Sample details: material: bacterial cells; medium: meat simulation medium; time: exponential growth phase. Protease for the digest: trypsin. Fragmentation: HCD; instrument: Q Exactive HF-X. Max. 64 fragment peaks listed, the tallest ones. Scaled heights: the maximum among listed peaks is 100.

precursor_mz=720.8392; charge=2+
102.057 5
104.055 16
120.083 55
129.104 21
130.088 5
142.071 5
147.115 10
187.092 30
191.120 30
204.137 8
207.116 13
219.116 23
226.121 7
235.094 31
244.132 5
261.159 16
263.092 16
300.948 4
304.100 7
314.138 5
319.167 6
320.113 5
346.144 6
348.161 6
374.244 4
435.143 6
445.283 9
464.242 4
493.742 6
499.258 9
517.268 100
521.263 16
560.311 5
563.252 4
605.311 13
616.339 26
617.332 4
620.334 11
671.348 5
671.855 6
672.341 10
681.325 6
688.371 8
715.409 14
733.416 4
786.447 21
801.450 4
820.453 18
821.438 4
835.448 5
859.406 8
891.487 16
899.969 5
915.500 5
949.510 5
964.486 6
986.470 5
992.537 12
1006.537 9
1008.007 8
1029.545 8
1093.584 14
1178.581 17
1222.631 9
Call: MMGDGYAVVPTDGK, secure
Modifications: none | Elemental formula: C61H97N15O21S2 | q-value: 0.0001 | Protein: PTS glucose transporter subunit IIA (RAK27_01580, A0AAW9JYC2) | Precursor neutral mass: 1439.664 Da | Order not shown by the fragments: P10-T11
Peak assignments:
104.06	immonium M
129.10	y(1)-H2O+
130.09	y(1)-NH3+
147.12	y(1)+
204.14	y(2)+
235.09	a(2)+
263.09	b(2)+
304.10	MGD internal
314.14	PTD internal
319.17	y(3)+
320.11	b(3)+
435.14	b(4)+
499.26	y(5)-H2O+
517.27	y(5)+
616.34	y(6)+
715.41	y(7)+
786.45	y(8)+
949.51	y(9)+
1006.54	y(10)+
1178.58	y(12)+
Likely co-fragmented peptide: AFETTASLVGSTEK (2+), giving b(2)+ 219.12, b(3)+ 348.16, y(4)+ 464.24, y(5)+ 521.26, y(6)+ 620.33, y(7)+ 733.42, y(8)+ 820.45, y(9)+ 891.49, y(10)+ 992.54, y(11)+ 1093.58, y(12)+ 1222.63